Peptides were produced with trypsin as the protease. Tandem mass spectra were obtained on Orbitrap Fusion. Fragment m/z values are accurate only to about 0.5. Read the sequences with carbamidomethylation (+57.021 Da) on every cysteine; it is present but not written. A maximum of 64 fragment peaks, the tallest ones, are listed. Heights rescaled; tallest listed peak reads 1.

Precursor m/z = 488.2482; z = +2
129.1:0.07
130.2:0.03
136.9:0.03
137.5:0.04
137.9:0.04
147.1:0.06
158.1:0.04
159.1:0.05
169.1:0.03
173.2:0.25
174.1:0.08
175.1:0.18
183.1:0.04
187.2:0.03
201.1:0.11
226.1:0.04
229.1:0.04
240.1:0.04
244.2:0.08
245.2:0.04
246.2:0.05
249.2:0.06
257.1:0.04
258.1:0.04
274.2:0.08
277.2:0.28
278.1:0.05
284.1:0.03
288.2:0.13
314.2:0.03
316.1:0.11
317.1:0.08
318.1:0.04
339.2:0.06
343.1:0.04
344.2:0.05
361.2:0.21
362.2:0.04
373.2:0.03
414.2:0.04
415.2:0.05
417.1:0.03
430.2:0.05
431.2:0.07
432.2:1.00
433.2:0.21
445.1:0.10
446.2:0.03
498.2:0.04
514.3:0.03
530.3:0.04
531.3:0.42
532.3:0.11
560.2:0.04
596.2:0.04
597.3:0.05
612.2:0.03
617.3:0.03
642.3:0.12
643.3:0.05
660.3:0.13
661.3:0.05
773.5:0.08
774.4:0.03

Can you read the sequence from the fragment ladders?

The uncharged mass of the precursor at m/z 488.2482 (2+) is 974.482 Da.

y ladder, read from the C-terminal end, beginning with water plus a proton (19.018):
y1 175.1: +156.1 = R
y2 274.2: +99.1 = V
y3 361.2: +87.0 = S
y4 432.2: +71.0 = A
y5 531.3: +99.1 = V
y6 660.3: +129.0 = E
Going from the last y ion to the whole peptide (MH+): 315.2 = a gap that could be E + W

The b series goes from the N-terminus, and its starting value is a proton (1.007):
b2 169.1: +168.1 = a gap that could be A + P
b3 316.1: +147.0 = F
b4 445.1: +129.0 = E

From these steps alone: [168.1 Da]FEVASVR.

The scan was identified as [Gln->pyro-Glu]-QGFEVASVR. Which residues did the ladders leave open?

[Gln->pyro-Glu]-QG weighs 168.053, for the gap of 168.1.
Peptide mass: 974.482 Da (calculated).

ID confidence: firm
Fragment matches:
175.1 y1
274.2 y2
361.2 y3
432.2 y4
531.3 y5
660.3 y6
169.1 b2
316.1 b3
445.1 b4
158.1 y1-17
344.2 y3-17
414.2 y4-18
415.2 y4-17
514.3 y5-17
642.3 y6-18
597.3 b6-18
288.2 a3
417.1 a4
362.2 y3 13C
433.2 y4 13C
446.2 b4 13C
532.3 y5 13C
661.3 y6 13C